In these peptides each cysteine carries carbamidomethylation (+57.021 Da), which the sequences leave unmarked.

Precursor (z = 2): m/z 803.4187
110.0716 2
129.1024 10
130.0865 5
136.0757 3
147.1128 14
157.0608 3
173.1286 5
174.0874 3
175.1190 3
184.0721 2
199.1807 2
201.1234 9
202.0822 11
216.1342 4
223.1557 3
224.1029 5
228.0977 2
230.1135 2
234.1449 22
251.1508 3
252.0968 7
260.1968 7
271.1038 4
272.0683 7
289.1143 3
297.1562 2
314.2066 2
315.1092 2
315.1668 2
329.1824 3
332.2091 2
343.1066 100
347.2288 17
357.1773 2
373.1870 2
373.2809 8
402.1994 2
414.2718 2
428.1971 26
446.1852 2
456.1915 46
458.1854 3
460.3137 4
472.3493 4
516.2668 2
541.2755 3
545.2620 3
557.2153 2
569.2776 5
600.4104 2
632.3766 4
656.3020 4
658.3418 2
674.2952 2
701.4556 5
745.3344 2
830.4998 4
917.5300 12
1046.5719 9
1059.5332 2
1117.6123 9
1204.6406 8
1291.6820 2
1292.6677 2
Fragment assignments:
129.1024 y1-H2O
130.0865 y1-NH3
147.1128 y1
173.1286 a2
201.1234 b2
260.1968 y2
271.1038 SNS-H2O internal
289.1143 SNS internal
297.1562 b3-H2O
315.1668 b3
329.1824 TQV internal
373.2809 y3
402.1994 b4
446.1852 SETQ internal
472.3493 y4
600.4104 y5
701.4556 y6
830.4998 y7
917.5300 y8
1046.5719 y9
1117.6123 y10
1204.6406 y11
1291.6820 y12
Sequences that fit:
* LSNSSAESETQVIIK, probability 0.99
Modifications: none
Elemental formula: C67H116N18O27
Calculated mass: 1604.8257 Da
Error: -1.8 ppm
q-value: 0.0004

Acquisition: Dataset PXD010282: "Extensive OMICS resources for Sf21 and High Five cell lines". Organisms in this study: Spodoptera frugiperda and Trichoplusia ni. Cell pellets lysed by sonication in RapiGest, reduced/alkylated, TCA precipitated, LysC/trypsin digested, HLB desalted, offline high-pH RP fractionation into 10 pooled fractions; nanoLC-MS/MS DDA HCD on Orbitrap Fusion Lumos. The sample: strain: Sf21; material: cells; extract: tryptic peptides, high pH reversed-phase prefractionated; method: MaxQuant Andromeda peak list, HCD FTMS. enzyme=trypsin. Fragment peaks have been charge-reduced to 1+ wherever their charge could be determined.